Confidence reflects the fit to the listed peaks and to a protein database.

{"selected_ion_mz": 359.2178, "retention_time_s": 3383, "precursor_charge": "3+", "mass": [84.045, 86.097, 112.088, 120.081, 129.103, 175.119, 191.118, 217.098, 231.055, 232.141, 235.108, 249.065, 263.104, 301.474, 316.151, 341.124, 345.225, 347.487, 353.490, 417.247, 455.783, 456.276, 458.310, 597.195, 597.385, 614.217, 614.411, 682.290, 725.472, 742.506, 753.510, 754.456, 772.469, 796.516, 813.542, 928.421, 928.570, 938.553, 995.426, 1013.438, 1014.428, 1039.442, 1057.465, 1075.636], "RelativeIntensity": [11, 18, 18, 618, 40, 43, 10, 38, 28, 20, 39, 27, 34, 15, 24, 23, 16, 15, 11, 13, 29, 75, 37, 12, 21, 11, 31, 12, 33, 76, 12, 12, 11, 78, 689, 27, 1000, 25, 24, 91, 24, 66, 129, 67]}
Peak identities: 86.097 (immonium L/I) | 112.088 (immonium R-17) | 120.081 (immonium F) | 175.119 (y1) | 232.141 (y2) | 235.108 (a2) | 263.104 (b2) | 345.225 (y3) | 455.783 (y8-18(2+)) | 456.276 (y8-17(2+)) | 458.310 (y4) | 597.385 (y5-17) | 614.411 (y5) | 725.472 (y6-17) | 742.506 (y6) | 796.516 (y7-17) | 813.542 (y7) | 928.570 (y8) | 1075.636 (prec)
Peptide call: FDAKRLIGR
Confidence: 99%
Not ruled out: none in contention
PTMs: none | Chemical formula: C48H82N16O12 | Calculated monoisotopic mass: 1074.6298 Da | Matched intensity: 80% | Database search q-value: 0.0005

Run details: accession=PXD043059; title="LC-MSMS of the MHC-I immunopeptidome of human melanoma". organism=Homo sapiens. Tissue or cell lysis in CHAPS buffer, MHC I immunoprecipitation with W6/32 antibody beads, acid elution, C18 stage-tip peptide isolation; nanoLC-MS/MS on Orbitrap (Q Exactive HF / HF-X), positive mode, data-dependent acquisition. Sample details: extract: MHC class I immunoprecipitated peptides. No digest: the peptides were measured without adding a protease.